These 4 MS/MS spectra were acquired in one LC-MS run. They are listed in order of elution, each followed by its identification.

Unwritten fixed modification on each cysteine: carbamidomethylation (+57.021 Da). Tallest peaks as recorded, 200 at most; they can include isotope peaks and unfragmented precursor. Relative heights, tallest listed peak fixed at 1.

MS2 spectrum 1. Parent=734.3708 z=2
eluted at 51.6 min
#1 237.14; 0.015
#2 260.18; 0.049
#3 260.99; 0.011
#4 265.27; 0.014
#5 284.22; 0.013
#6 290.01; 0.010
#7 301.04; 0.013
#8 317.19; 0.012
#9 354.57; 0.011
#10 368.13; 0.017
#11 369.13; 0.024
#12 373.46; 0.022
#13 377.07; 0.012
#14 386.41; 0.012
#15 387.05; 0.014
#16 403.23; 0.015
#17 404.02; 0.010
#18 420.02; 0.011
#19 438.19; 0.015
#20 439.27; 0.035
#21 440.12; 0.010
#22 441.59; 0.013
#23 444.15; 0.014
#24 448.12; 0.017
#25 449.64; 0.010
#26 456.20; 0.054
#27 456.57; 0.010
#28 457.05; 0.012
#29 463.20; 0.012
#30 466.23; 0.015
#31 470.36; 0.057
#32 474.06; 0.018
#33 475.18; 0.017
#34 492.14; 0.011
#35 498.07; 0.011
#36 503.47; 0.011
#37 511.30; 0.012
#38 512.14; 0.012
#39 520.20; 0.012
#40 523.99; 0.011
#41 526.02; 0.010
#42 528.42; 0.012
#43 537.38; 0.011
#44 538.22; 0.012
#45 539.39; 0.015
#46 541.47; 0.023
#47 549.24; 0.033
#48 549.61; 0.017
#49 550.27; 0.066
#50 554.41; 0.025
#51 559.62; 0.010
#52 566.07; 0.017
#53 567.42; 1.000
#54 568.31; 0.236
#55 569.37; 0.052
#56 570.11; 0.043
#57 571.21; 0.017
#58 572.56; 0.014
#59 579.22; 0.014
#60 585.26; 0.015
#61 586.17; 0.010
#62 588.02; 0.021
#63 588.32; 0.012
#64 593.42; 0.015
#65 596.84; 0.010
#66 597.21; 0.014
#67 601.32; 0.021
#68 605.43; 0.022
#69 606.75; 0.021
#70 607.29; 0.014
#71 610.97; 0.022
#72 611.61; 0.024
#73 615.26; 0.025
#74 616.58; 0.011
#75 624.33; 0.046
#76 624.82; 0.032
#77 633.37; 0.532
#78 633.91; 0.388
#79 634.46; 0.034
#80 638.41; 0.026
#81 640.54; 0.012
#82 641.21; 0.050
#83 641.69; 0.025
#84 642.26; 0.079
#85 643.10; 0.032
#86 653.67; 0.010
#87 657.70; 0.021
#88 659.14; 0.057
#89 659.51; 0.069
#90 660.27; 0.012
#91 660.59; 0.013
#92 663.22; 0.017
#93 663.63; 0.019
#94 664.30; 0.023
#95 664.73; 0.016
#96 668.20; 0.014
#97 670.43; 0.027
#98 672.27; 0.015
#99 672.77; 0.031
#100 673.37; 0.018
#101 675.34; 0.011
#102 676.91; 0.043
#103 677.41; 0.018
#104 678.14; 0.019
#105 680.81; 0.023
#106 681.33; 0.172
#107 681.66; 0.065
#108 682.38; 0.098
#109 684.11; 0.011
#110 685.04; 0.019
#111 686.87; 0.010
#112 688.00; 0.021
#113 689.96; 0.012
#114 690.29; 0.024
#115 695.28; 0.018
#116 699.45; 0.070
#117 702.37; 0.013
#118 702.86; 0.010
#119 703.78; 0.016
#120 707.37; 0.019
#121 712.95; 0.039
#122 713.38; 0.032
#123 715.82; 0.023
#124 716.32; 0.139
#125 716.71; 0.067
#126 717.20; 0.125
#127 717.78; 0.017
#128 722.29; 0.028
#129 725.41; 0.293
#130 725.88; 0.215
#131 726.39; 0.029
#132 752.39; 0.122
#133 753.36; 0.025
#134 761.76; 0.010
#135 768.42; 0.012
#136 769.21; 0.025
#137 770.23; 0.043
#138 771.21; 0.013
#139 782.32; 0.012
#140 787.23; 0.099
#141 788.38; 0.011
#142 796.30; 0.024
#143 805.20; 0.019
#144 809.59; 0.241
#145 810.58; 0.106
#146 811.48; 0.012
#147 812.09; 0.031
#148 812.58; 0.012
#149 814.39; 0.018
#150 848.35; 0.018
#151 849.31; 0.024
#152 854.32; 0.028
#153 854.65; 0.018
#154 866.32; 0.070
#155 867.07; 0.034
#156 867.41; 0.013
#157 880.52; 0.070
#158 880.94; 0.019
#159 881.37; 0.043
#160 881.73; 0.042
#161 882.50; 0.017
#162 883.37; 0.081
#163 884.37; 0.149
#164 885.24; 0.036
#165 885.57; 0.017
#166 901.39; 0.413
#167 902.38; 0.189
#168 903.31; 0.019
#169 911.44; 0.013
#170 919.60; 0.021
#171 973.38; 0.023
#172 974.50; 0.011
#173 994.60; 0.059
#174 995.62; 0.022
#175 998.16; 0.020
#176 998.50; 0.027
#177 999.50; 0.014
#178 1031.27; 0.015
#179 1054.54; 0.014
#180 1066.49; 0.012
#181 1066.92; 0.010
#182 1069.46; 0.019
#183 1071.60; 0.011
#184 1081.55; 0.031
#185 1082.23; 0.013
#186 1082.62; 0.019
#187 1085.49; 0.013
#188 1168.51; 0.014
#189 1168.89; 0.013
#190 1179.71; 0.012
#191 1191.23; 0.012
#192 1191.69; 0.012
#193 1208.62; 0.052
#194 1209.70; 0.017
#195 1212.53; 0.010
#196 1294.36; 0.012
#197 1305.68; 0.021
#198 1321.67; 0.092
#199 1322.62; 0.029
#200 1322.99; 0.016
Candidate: DSPSSNAGANPPLLK 99%
Calculated monoisotopic mass: 1466.7365 Da | Precursor mass error: -6.5 ppm | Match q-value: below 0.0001 | Taxon: Prymnesium parvum | Order not shown by the fragments: D1-S2, P3-S4
Peaks accounted for: 567.42 (y5), 633.37 (y13²⁺), 901.39 (b10), 725.41 (prec-H2O²⁺), 809.59 (y8), 568.31 (y5 isotope), 902.38 (b10 isotope), 681.33 (y6), 884.37 (b10-NH3), 716.32 (b8), 752.39 (y7), 810.58 (y8 isotope), 787.23 (b9), 1321.67 (b14), 883.37 (b10-H2O), 642.26 (b7-NH3), 880.52 (y9), 994.60 (y10), 470.36 (y4), 659.14 (b7), 456.20 (b5-H2O), 1208.62 (b13), 641.21 (b7-H2O), 260.18 (y2), 570.11 (b6-H2O), 770.23 (b9-NH3), 885.24 (b10-NH3 isotope), 643.10 (b7-NH3 isotope), 1081.55 (y11), 1322.62 (b14 isotope), 998.50 (b11), 753.36 (y7 isotope), 369.13 (b4-H2O), 995.62 (y10 isotope), 373.46 (y3), 1209.70 (b13 isotope), 999.50 (b11 isotope), 771.21 (b9-NH3 isotope), 788.38 (b9 isotope)

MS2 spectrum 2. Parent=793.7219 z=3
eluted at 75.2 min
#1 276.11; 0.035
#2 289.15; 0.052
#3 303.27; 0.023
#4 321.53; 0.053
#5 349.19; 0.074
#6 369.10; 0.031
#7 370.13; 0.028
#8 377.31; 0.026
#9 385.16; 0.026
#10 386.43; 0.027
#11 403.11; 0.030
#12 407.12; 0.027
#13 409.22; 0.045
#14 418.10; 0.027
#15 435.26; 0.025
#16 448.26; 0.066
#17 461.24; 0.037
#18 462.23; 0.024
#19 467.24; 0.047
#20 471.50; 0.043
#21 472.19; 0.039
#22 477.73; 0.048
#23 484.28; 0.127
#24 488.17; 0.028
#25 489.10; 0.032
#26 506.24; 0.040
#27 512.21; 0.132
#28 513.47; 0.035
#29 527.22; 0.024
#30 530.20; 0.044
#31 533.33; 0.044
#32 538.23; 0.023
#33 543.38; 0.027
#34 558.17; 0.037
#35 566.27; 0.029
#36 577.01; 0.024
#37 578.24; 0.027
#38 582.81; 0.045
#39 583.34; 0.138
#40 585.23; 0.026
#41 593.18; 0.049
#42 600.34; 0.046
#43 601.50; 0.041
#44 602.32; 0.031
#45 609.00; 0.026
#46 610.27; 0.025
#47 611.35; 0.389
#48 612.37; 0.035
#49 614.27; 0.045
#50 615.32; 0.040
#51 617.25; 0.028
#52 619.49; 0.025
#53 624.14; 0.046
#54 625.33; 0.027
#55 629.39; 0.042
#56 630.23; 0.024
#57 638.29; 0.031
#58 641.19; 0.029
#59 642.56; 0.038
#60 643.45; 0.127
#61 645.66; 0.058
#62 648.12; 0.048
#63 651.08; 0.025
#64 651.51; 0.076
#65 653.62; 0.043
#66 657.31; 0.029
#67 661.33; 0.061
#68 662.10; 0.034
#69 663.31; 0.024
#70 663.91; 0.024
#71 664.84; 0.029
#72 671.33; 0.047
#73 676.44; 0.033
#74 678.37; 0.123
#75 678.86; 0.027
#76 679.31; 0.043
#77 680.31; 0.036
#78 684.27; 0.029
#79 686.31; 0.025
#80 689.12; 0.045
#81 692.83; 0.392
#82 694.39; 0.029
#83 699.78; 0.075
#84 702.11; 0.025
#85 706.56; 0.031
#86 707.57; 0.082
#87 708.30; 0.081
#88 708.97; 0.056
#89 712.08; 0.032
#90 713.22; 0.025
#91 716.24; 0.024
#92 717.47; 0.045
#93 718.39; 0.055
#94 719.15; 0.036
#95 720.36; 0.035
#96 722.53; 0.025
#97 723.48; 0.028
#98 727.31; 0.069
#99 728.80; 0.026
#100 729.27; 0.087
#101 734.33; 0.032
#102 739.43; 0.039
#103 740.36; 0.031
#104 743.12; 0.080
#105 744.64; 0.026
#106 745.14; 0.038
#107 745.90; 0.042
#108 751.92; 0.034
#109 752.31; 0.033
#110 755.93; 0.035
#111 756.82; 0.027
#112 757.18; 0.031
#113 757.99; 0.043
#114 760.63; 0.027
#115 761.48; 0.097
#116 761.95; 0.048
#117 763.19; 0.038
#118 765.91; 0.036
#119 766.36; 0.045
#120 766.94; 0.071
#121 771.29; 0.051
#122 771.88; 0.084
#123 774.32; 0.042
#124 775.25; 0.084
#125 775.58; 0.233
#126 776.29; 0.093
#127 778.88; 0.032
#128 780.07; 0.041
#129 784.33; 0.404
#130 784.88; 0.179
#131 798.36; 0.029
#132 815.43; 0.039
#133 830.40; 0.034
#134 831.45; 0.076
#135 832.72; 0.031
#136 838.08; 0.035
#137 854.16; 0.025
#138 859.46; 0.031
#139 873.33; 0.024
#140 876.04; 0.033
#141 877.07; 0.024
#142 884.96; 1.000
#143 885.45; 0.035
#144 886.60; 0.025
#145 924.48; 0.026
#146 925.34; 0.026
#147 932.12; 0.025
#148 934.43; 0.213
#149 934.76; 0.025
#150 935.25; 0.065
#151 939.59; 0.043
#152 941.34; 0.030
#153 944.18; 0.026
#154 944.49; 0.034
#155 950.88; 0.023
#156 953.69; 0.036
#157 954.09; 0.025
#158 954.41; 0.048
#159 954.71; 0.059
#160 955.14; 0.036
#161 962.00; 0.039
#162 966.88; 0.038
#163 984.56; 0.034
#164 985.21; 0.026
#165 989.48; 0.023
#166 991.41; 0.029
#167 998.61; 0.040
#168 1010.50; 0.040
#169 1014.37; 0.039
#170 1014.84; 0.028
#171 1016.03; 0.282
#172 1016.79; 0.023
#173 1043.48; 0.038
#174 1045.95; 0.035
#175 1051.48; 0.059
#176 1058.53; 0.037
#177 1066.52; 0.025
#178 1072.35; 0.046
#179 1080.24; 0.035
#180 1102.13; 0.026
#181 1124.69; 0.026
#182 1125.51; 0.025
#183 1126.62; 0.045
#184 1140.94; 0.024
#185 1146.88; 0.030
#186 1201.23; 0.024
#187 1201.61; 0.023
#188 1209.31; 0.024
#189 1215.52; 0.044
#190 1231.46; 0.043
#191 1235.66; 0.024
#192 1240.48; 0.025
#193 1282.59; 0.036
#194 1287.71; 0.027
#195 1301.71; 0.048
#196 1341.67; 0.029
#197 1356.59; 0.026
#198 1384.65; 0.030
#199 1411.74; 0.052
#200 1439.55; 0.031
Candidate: YGGAYVPIDLCTDPKPDVDRK 90%
Calculated monoisotopic mass: 2378.1576 Da | Precursor mass error: -5.8 ppm | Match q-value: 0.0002 | Taxon: Prymnesium parvum | Order not shown by the fragments: Y1-A4, I8-K15, P16-D19, R20-K21
Peaks accounted for: 884.96 (y15²⁺), 611.35 (b6), 1016.03 (y17²⁺), 934.43 (y16²⁺), 583.34 (a6), 512.21 (b5), 484.28 (a5), 729.27 (y6), 708.30 (b7), 349.19 (b4), 612.37 (b6 isotope), 303.27 (y2)

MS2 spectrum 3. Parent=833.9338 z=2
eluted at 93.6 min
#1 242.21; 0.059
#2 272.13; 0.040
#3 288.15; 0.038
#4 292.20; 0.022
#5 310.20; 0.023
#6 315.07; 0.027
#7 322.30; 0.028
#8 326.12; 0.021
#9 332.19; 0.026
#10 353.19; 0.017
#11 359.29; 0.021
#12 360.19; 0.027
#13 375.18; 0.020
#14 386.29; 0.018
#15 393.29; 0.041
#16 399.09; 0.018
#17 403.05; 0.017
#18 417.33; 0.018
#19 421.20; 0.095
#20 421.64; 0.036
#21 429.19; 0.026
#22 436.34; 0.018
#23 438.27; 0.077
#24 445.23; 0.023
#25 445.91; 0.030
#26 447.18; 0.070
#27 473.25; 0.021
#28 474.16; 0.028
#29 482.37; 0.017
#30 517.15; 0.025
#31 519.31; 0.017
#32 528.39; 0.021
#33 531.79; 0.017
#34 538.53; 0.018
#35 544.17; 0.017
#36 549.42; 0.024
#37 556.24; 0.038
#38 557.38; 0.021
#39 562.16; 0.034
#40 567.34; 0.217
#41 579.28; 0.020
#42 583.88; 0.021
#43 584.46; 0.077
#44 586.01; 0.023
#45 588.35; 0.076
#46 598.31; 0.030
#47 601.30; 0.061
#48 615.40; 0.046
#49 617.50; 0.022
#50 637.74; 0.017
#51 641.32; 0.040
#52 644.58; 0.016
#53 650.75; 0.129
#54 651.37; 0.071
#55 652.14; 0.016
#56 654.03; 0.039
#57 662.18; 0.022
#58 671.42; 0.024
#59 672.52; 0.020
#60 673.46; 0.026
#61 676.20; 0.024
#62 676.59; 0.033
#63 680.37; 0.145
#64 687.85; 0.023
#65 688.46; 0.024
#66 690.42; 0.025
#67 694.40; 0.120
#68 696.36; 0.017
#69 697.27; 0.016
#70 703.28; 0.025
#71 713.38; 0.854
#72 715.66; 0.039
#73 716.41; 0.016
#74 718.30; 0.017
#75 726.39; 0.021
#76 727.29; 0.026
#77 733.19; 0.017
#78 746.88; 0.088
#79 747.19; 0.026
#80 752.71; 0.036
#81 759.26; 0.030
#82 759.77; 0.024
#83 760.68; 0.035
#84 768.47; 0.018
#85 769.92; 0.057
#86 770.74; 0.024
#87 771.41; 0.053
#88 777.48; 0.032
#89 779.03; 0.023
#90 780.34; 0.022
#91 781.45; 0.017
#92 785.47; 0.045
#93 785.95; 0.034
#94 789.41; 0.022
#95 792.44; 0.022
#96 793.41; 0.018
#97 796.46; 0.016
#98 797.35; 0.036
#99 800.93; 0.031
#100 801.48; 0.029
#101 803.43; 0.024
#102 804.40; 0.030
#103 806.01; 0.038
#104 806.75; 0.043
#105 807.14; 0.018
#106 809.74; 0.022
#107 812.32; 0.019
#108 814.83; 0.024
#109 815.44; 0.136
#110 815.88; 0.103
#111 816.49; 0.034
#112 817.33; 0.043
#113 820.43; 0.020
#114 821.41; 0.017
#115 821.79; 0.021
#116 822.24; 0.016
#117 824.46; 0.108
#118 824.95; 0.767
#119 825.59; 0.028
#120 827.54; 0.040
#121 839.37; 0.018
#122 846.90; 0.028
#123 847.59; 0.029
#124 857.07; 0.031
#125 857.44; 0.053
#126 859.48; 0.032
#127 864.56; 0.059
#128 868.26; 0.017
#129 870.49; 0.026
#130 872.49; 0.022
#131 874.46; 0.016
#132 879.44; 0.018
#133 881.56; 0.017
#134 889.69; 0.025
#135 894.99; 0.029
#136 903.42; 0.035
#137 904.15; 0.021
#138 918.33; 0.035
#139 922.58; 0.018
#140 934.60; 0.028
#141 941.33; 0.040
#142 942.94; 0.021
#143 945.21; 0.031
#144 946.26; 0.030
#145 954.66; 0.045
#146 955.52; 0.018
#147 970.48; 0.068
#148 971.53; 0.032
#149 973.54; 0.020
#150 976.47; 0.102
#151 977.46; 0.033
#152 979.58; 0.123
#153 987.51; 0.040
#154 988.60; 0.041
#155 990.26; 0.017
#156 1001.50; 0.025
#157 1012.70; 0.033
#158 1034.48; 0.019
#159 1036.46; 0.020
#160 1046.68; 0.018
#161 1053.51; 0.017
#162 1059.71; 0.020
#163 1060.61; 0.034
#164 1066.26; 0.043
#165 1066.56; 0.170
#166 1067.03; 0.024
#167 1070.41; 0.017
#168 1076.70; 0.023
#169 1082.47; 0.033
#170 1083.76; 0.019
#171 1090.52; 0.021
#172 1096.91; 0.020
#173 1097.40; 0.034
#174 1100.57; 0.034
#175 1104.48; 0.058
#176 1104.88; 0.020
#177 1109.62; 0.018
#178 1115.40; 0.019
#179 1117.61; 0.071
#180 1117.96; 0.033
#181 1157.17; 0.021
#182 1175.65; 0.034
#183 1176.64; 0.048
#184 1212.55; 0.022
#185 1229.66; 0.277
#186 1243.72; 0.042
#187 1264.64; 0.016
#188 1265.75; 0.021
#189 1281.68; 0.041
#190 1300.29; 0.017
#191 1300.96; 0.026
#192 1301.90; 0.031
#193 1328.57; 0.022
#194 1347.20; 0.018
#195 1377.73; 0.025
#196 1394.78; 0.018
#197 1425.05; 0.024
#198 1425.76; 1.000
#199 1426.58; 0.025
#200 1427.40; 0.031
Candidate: QIPVYSDAILEQYK 99%
Calculated monoisotopic mass: 1665.8614 Da | Precursor mass error: -5.0 ppm | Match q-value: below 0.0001 | Taxon: Prymnesium parvum | Order not shown by the fragments: Q1-I2, P3-Y5, A8-I9, E11-Q12, Y13-K14
Peaks accounted for: 1425.76 (y12), 713.38 (y12²⁺), 824.95 (prec-H2O²⁺), 1229.66 (y10 or b11), 567.34 (y4), 1066.56 (y9), 680.37 (y5), 979.58 (y8), 421.20 (y3-NH3 or b4-NH3), 970.48 (b9-NH3), 601.30 (b5), 242.21 (b2), 864.56 (y7), 857.44 (b8-NH3), 987.51 (b9), 1100.57 (b10), 971.53 (b9-NH3 isotope), 322.30 (b3-NH3), 1426.58 (y12 isotope), 688.46 (b6), 803.43 (b7), 671.42 (b6-NH3), 310.20 (y2), 292.20 (y2-H2O)

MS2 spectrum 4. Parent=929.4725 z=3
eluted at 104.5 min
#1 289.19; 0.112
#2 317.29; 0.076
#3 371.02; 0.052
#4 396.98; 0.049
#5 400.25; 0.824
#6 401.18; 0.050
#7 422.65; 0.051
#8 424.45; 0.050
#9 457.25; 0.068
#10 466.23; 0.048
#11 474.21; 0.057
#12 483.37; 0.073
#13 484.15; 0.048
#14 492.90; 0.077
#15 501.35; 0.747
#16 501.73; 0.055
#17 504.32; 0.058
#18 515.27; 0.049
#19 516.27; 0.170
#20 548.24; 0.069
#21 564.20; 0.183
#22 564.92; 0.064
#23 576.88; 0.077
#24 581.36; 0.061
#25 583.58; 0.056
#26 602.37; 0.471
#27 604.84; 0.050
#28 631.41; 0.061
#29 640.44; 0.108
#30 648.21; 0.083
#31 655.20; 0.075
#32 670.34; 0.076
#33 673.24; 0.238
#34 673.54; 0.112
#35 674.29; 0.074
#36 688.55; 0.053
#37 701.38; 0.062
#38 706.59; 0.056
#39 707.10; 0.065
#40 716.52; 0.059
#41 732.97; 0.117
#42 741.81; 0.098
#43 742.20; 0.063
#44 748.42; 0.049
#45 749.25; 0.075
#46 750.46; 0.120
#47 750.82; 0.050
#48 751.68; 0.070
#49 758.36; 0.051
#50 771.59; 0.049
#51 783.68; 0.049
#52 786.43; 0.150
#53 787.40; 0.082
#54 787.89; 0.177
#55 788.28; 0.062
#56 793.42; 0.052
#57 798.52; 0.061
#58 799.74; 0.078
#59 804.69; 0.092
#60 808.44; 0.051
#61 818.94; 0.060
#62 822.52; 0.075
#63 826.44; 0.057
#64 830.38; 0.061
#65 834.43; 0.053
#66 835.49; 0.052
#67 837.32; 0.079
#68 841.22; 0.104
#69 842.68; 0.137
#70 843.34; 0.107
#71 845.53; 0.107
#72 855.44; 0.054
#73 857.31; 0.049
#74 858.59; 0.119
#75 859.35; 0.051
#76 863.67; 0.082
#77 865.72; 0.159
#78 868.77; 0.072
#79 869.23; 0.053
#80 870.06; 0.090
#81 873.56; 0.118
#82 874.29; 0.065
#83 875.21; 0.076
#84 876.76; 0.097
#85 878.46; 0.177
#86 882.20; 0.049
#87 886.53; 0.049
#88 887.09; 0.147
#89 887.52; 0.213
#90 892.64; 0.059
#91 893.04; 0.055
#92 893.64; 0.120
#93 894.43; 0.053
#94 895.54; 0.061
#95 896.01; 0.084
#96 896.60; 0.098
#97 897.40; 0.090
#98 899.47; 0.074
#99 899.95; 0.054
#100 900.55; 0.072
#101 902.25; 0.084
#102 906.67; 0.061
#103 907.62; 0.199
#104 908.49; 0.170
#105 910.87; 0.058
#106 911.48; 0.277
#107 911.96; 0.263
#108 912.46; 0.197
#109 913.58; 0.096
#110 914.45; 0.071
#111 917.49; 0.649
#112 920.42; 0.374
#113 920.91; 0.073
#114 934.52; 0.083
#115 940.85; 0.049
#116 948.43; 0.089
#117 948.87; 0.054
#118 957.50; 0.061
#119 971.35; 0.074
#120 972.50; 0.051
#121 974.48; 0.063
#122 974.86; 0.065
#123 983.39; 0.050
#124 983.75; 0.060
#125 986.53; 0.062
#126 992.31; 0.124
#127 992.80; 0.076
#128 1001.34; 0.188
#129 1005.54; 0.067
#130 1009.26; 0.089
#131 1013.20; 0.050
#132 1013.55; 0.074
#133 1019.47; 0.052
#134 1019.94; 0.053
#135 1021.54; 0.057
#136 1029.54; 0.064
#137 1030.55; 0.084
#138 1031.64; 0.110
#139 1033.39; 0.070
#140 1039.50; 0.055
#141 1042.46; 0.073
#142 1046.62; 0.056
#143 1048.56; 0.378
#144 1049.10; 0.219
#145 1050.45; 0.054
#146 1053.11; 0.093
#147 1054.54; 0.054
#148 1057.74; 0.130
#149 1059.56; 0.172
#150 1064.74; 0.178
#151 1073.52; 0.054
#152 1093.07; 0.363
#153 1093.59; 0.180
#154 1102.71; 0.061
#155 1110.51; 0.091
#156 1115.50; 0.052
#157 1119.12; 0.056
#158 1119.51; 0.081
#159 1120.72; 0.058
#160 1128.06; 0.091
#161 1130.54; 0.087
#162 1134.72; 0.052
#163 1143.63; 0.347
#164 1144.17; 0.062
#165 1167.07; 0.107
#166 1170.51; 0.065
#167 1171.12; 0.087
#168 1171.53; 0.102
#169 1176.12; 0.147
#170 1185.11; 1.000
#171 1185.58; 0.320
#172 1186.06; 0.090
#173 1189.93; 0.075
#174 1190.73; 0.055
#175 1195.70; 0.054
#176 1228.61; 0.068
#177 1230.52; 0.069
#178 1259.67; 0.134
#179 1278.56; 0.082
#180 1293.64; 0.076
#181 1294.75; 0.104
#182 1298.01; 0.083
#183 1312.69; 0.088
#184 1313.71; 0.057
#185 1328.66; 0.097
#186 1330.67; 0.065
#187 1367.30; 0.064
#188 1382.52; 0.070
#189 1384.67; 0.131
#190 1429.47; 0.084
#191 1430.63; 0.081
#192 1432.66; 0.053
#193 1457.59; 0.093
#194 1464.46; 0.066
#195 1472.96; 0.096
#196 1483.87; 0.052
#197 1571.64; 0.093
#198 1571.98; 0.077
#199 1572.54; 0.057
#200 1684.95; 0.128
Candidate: TPASASPSATVESATAAAIATGSLATTPQR 90%
Calculated monoisotopic mass: 2785.4094 Da | Precursor mass error: -4.9 ppm | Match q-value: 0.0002 | Taxon: Prymnesium parvum | Order not shown by the fragments: T1-P2, A3-S6, P7-A9, T10-A18, T21-G22, P28-R30
Peaks accounted for: 1185.11 (b27-H2O²⁺), 400.25 (y3), 501.35 (y4), 602.37 (y5), 1048.56 (b24-H2O²⁺), 920.42 (b21-H2O²⁺), 1093.07 (b25²⁺), 1143.63 (b26²⁺), 673.24 (y6), 1001.34 (b23²⁺), 878.46 (b20²⁺), 516.27 (y10²⁺), 786.43 (y7), 1057.74 (b24²⁺), 1684.95 (b19), 873.56 (y8), 1031.64 (y10), 843.34 (b19²⁺ or a10), 1294.75 (y28²⁺), 1571.64 (b18), 1009.26 (y21²⁺), 787.40 (y7 isotope), 1102.71 (y11), 401.18 (y3 isotope), 515.27 (b6)

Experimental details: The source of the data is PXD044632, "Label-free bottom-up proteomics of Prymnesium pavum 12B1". The biological material was derived from Prymnesium parvum. Protease used: trypsin. Which instrument and fragmentation? Orbitrap Fusion and CID. Fragment m/z values are accurate only to about 0.5.